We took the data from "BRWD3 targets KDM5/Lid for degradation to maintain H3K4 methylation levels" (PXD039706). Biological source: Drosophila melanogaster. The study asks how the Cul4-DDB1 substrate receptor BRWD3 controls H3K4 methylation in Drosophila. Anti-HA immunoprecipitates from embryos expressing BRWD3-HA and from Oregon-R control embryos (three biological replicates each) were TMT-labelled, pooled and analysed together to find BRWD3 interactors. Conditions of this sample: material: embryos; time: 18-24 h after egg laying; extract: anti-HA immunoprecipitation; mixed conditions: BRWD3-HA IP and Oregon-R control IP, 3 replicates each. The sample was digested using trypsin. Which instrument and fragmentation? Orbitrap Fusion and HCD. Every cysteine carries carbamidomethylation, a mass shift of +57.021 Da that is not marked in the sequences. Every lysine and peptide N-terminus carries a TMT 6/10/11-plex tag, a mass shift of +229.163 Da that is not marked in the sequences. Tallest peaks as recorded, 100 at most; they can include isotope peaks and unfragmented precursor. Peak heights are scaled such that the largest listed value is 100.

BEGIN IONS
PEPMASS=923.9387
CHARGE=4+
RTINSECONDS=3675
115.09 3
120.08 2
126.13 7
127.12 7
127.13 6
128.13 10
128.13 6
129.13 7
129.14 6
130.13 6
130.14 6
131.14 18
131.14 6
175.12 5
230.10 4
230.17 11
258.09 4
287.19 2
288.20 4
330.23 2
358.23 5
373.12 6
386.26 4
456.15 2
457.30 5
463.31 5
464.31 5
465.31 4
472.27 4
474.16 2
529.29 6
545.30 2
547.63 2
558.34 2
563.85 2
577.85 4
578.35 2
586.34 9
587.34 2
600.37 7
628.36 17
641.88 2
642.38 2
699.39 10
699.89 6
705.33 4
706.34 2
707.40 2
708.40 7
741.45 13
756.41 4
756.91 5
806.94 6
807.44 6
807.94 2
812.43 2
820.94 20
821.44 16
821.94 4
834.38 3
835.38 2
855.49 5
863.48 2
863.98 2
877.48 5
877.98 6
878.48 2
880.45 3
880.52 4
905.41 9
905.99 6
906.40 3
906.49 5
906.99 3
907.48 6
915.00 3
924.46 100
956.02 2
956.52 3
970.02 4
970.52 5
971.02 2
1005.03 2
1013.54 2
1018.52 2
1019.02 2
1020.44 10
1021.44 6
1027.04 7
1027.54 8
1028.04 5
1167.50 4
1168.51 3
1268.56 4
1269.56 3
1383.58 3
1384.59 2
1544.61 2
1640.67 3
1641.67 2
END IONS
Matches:
  GVAEPNKQDNEIGQNPCDTFDAECQELR (99%)
Modified residues: only the fixed ones
Molecular formula: C147[13C]8H244N42[15N]2O56S2
Calculated mass: 3691.7248 Da
Matched intensity: 61%
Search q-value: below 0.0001
Residues whose order the peaks leave open: P5-K7, P16-C17, Q25-E26
Peak labels: 120.08 (imm. F); 126.13 (tag reporter); 127.12 (tag reporter); 127.13 (tag reporter); 128.13 (tag reporter); 128.13 (tag reporter); 129.13 (tag reporter); 129.14 (tag reporter); 130.13 (tag reporter); 130.14 (tag reporter); 131.14 (tag reporter); 131.14 (tag reporter); 175.12 (y(1)); 230.10 (internal PC-CO); 230.17 (tag ion); 258.09 (internal PC); 287.19 (b(1)); 288.20 (y(2)); 373.12 (internal PCD); 386.26 (b(2)); 457.30 (b(3)); 474.16 (internal PCDT); 545.30 (y(4)); 558.34 (a(4)); 577.85 (b(7)++); 578.35 (b(7)++ isotope); 586.34 (b(4)); 587.34 (b(4) isotope); 600.37 (internal NKQ); 641.88 (b(8)++); 642.38 (b(8)++ isotope); 699.39 (b(9)++); 699.89 (b(9)++ isotope); 705.33 (y(5)); 706.34 (y(5) isotope); 756.41 (b(10)++); 756.91 (b(10)++ isotope); 812.43 (b(11)-NH3++); 820.94 (b(11)++); 821.44 (b(11)++ isotope); 821.94 (b(11)++ 2nd isotope); 834.38 (y(6)); 835.38 (y(6) isotope); 877.48 (b(12)++); 877.98 (b(12)++ isotope); 878.48 (b(12)++ 2nd isotope); 905.41 (y(7)); 905.99 (b(13)++); 906.49 (b(13)++ isotope); 906.99 (b(13)++ 2nd isotope); 970.02 (b(14)++); 970.52 (b(14)++ isotope); 971.02 (b(14)++ 2nd isotope); 1018.52 (b(15)-NH3++); 1019.02 (b(15)-NH3++ isotope); 1020.44 (y(8)); 1021.44 (y(8) isotope); 1027.04 (b(15)++); 1027.54 (b(15)++ isotope); 1028.04 (b(15)++ 2nd isotope); 1167.50 (y(9)); 1168.51 (y(9) isotope); 1268.56 (y(10)); 1269.56 (y(10) isotope); 1383.58 (y(11)); 1384.59 (y(11) isotope); 1640.67 (y(13)); 1641.67 (y(13) isotope)